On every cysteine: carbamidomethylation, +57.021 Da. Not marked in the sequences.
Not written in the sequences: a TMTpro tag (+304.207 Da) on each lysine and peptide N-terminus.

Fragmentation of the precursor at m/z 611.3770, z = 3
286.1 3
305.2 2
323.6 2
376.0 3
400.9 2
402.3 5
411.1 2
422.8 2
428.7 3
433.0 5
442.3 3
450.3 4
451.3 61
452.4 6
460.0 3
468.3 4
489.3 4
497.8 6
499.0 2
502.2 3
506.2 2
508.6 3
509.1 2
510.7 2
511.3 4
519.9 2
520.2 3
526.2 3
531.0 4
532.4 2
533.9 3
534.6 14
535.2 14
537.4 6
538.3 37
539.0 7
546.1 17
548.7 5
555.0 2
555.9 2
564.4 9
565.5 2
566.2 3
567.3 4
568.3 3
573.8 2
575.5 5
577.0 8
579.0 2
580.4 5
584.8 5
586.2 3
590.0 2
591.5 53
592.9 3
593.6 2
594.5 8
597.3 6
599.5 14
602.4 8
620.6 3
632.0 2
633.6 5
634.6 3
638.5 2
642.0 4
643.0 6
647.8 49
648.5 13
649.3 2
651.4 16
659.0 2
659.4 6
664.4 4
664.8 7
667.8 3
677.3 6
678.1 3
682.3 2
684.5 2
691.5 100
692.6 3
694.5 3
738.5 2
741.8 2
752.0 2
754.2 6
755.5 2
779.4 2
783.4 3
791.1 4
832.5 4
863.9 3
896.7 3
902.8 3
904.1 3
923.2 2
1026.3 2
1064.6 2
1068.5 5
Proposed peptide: AFFLLDGILSK [high, 99%]
PTMs: only the fixed ones
Intensity explained: 49%
Cleavages seen: 5 of 10
Order taken from the database: A1-L4, L5-G7
Fragment assignments: {"451.3": "y1", "452.4": "y1 isotope", "534.6": "b7++", "538.3": "y2", "591.5": "b8++", "647.8": "b9++", "651.4": "y3", "691.5": "b10++", "783.4": "b4", "1068.5": "b7"}

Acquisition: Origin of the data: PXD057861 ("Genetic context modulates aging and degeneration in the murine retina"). This sample is of Mus musculus origin. Sample details: material: retina; mixed conditions: nine mouse strains at 4, 12 and 18 months, both sexes, plus pooled carrier channel. The proteins were cleaved with trypsin. Spectra were recorded on Orbitrap Eclipse using CID fragmentation. Fragments were measured at unit resolution, so match them within 0.5 m/z.